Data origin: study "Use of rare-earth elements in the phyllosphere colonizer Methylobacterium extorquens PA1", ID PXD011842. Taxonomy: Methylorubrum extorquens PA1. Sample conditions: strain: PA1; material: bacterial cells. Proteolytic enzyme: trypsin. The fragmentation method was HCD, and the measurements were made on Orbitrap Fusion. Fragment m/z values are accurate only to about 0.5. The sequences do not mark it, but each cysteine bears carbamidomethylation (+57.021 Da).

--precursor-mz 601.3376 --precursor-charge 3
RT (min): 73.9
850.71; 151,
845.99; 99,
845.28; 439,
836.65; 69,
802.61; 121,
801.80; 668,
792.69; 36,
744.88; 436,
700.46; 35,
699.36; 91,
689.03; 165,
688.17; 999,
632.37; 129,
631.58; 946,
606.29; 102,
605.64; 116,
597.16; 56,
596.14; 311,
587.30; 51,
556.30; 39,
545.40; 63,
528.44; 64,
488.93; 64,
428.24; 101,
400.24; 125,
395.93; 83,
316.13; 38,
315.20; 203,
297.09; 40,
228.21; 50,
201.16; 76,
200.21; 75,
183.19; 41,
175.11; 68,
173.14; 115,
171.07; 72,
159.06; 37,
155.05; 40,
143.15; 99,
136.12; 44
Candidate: LSNLIATIGENMTLRR
Match probability: 99%
Modifications: none
Chemical formula: C76H136N24O24S
Monoisotopic mass: 1800.9880 Da
Explained intensity: 73%
Bonds covered: 9 of 15
Protein match: Elongation factor Ts (tsf, A9W4G4)
Taxon: Methylorubrum extorquens
Observed mass: 1800.991 Da
Order not fixed by the main ion series: T7-I8, G9-E10, N11-R15
Peak annotations:
a2: 173.14
y1: 175.11
b2-H2O: 183.19
b2: 201.16
b3-H2O: 297.09
b3: 315.20
y6²⁺: 395.93
a4: 400.24
b4: 428.24
y8²⁺: 488.93
y4-NH3: 528.44
y10²⁺: 596.14
y11²⁺: 631.58
y12²⁺: 688.17
y13²⁺: 744.88
y14²⁺: 801.80
y15²⁺: 845.28